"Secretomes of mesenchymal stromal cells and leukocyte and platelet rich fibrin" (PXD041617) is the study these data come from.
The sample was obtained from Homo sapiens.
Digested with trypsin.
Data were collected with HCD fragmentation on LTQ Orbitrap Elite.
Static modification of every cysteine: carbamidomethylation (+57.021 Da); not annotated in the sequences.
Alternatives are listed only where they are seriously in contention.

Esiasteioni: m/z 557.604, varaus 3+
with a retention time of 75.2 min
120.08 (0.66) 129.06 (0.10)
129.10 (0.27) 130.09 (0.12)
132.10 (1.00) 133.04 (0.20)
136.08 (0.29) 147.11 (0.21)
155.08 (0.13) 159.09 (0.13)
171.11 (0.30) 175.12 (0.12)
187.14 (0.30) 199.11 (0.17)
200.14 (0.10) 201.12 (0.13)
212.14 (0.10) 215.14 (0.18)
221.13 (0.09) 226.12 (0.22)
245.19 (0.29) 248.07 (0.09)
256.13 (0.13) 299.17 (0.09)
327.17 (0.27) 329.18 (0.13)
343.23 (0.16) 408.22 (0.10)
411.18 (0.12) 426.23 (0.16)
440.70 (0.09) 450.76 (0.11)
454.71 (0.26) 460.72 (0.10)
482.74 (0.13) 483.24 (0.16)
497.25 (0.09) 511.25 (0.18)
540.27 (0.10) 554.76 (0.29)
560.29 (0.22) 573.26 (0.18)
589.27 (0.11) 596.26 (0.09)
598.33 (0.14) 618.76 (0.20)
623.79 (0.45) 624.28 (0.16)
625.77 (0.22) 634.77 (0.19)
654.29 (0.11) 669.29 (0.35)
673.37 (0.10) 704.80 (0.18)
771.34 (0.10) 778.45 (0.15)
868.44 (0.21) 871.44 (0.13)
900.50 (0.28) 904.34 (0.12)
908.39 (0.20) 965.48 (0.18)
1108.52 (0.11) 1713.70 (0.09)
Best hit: TPGAVNACHLSCSALL - 0.99
Modified residues: only the fixed ones; Calculated monoisotopic mass: 1669.7916 Da; Share of listed intensity explained: 41%; Backbone bonds with an ion: 11 of 15; Protein's organism: Homo sapiens; Precursor neutral mass: 1669.790 Da
Assignments:
132.10: y1
133.04: immonium C(cam)
171.11: a2
199.11: b2
226.12: internal PGA
245.19: y2
256.13: b3
299.17: a4
327.17: b4
408.22: b5-H2O
411.18: internal CHL
426.23: b5
454.71: b9^2+
511.25: b10^2+
554.76: b11^2+
625.77: b12-H2O^2+
634.77: b12^2+
669.29: b13-H2O^2+
704.80: b14-H2O^2+
771.34: b8
1108.52: b11